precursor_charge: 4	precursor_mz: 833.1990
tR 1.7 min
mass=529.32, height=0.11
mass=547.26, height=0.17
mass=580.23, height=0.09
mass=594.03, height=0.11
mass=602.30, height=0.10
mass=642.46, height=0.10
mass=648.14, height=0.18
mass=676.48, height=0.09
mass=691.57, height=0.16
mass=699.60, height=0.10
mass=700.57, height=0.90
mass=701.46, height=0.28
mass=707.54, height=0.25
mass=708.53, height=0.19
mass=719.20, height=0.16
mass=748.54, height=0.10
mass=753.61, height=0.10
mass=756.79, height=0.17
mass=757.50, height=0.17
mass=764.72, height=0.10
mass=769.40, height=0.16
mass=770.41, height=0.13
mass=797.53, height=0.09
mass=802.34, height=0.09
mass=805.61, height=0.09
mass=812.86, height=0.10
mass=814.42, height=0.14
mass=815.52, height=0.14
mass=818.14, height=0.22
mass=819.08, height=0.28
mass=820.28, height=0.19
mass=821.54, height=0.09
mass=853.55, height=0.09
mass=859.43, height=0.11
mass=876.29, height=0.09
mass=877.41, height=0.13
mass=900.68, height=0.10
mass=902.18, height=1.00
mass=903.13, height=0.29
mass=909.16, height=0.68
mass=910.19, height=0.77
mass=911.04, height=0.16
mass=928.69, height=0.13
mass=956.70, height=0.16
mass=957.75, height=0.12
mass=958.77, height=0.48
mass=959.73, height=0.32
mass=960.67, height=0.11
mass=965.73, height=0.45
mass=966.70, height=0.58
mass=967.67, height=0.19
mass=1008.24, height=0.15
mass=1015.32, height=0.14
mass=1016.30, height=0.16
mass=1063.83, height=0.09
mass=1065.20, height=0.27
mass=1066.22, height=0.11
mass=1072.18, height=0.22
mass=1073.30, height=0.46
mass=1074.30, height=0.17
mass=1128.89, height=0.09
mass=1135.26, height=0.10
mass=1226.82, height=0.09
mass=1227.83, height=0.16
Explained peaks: {"y5": 529.32, "b6": 547.26, "y6": 642.46, "b7": 648.14, "b15^2+": 700.57, "b8": 719.20, "b16^2+": 756.79, "y7": 757.50, "b17^2+": 805.61, "b10": 877.41, "y17^2+": 909.16, "y18^2+": 965.73, "y19^2+": 1015.32, "y20^2+": 1072.18, "b12": 1073.30, "b12 iso1": 1074.30, "y21^2+": 1128.89, "y23^2+": 1226.82}
Top hit: M(+15.99)GSAALTATGPVLNVLPLAINLHATEDLPTLAK at M+1, probability 45% or M(+15.99)GSAALTATGPVLNVLPLAIN(+0.98)LHATEDLPTLAK, probability 30% or M(+15.99)GSAALTATGPVLN(+0.98)VLPLAINLHATEDLPTLAK, probability 5%

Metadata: Cleaved with trypsin. Analysis was carried out on LTQ Orbitrap Velos. Fragments were measured at unit resolution, so match them within 0.5 m/z.